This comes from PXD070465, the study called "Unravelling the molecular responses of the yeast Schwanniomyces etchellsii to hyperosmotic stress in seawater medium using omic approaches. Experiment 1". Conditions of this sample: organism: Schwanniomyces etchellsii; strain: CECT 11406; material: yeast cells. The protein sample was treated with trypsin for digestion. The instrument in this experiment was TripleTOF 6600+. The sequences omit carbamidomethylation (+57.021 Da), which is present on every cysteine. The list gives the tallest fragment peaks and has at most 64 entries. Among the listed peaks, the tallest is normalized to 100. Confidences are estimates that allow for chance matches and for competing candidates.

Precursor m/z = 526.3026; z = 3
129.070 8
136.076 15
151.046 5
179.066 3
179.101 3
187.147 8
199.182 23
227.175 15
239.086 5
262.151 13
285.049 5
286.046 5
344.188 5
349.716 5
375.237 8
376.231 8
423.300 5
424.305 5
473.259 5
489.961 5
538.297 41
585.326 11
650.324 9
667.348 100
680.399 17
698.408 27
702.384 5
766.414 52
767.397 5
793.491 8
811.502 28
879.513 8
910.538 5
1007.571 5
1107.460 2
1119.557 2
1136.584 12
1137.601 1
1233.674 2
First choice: IITIEQLVEYISR
Confidence: confident, 99%
Modified residues: none | Elemental formula: C72H121N17O22 | Precursor error: -0.8 ppm | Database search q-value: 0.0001 | Precursor neutral mass: 1575.886 Da | Order not fixed by the main ion series: T3-I4, S12-R13
Annotated peaks: 136.076 = imm Y | 199.182 = a2 | 227.175 = b2 | 262.151 = y2 | 375.237 = y3 | 423.300 = b4-H2O | 538.297 = y4 | 650.324 = y5-NH3 | 667.348 = y5 | 680.399 = b6-H2O | 698.408 = b6 | 766.414 = y6 | 793.491 = b7-H2O | 811.502 = b7 | 1007.571 = y8 | 1119.557 = y9-NH3 | 1136.584 = y9